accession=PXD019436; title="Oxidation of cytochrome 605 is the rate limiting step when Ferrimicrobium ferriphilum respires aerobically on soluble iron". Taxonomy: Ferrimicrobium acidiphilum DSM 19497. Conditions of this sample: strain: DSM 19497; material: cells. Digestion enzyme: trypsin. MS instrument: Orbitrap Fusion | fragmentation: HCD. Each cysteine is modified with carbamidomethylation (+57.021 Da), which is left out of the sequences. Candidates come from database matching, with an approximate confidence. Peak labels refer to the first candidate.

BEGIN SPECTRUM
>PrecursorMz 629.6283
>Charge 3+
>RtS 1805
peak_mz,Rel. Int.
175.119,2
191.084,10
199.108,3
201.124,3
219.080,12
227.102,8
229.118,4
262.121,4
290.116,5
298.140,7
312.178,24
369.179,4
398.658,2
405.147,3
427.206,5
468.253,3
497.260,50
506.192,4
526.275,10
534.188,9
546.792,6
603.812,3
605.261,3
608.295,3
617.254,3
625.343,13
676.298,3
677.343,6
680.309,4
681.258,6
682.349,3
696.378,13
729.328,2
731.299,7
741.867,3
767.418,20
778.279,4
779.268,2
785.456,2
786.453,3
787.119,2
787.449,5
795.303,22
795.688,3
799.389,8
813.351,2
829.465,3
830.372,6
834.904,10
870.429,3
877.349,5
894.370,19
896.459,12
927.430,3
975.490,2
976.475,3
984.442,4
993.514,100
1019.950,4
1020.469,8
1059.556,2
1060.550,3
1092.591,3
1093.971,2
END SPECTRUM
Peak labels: 175.12: y1 | 312.18: y2 | 427.21: y3 | 526.28: y4 | 625.34: y5 | 696.38: y6 | 767.42: y7 | 896.46: y8 | 993.51: y9 | 497.26: y9^2 | 1092.59: y10 | 546.79: y10^2 | 603.81: y11^2 | 677.34: y12^2 | 741.87: y13^2 | 799.39: y14^2 | 834.90: y15^2 | 870.43: y16^2 | 219.08: b2 | 290.12: b3 | 405.15: b4 | 534.19: b5 | 681.26: b6 | 795.30: b7 | 894.37: b8 | 975.49: y9-H2O | 976.48: y9-NH3 | 617.25: b6-CH4SO | 731.30: b7-CH4SO | 778.28: b7-NH3 | 830.37: b8-CH4SO | 877.35: b8-NH3 | 191.08: a2 | 262.12: a3 | 506.19: a5 | 608.30: parent-CH4SO^3 | 199.11: internal PE-CO | 227.10: internal PE | 298.14: internal PEA | 369.18: internal PEAA
First choice: M[+15.9949]AADEFNVPEAAVVDHR, 0.99
Molecular formula: C80H123N23O28S
Backbone bonds with an ion: 16 of 16
Residues the ladder does not order: none